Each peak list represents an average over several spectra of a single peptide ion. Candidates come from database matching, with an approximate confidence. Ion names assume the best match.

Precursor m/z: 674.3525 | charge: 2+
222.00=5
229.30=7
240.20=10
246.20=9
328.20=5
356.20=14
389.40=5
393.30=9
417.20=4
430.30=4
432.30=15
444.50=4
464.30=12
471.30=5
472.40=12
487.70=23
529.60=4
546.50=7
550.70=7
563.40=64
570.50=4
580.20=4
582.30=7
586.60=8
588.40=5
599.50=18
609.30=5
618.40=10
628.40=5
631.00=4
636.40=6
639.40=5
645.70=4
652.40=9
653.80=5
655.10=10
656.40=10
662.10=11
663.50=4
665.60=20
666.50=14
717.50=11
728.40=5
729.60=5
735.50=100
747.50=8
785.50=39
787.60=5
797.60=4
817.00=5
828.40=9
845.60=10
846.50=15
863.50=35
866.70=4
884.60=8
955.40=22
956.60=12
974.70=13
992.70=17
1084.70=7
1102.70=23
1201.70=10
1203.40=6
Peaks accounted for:
246.20 y2
393.30 y3
464.30 y4
563.40 y5
735.50 y7
863.50 y8
432.30 y8^2+
992.70 y9
356.20 b3
785.50 b7
884.60 b8
955.40 b9
1102.70 b10
1201.70 b11
717.50 y7-H2O
845.60 y8-H2O
846.50 y8-NH3
652.40 b6-H2O
1084.70 b10-H2O
328.20 a3
665.60 precursor-H2O^2+
956.60 b9 13C
Top hit: C[+39.9949]LVEKGDVAFVK
Reliability: 99%
Modifications: cyclised carbamidomethylation on C1; Monoisotopic mass: 1346.6904 Da; Taxon: Homo sapiens; Order not shown by the fragments: C1-V3, G6-D7

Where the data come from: The material is from Homo sapiens. The technique used to fragment the peptides was CID. Fragment m/z values are accurate only to about 0.5.